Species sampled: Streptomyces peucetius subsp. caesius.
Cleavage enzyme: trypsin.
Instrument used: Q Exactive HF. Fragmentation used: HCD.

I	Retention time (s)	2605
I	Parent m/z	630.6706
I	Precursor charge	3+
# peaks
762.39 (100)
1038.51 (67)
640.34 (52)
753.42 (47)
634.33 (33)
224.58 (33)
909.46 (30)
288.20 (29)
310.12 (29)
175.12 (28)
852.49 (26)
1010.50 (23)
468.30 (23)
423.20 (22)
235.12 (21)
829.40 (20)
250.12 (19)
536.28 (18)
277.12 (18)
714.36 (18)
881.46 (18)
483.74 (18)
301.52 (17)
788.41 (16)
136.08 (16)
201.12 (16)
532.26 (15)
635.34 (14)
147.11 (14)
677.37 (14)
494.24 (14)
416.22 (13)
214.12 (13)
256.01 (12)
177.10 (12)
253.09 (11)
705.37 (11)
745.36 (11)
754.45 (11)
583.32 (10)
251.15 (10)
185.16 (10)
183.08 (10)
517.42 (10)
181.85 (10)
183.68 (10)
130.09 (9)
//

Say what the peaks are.
* 147.11 = y1
* 468.30 = y4
* 583.32 = y5
* 640.34 = y6
* 753.42 = y7
* 852.49 = y8
* 634.33 = b5
* 705.37 = b6
* 762.39 = b7
* 909.46 = b8
* 1038.51 = b9
* 130.09 = y1-NH3
* 201.12 = y2-NH3
* 416.22 = b3-NH3
* 745.36 = b7-NH3
* 677.37 = a6
* 881.46 = a8
* 1010.50 = a9
* 251.15 = internal HI
* 253.09 = internal DH
* 277.12 = internal FE
* 310.12 = internal GDH
* 423.20 = internal LGDH
* 136.08 = immonium Y

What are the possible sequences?
RLYSNAGFEVLGDHIAK
Estimated confidence: 99%

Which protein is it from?
Beta-lactamase family protein (OGH68_10790, A0ABY6I4M3), residues 98 to 114.

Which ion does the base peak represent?
At m/z 762.39: b7, corresponding to the first 7 residues (RLYSNAG), charge 1+.

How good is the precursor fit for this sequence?
Calculated m/z: 630.6671; error: +5.5 ppm.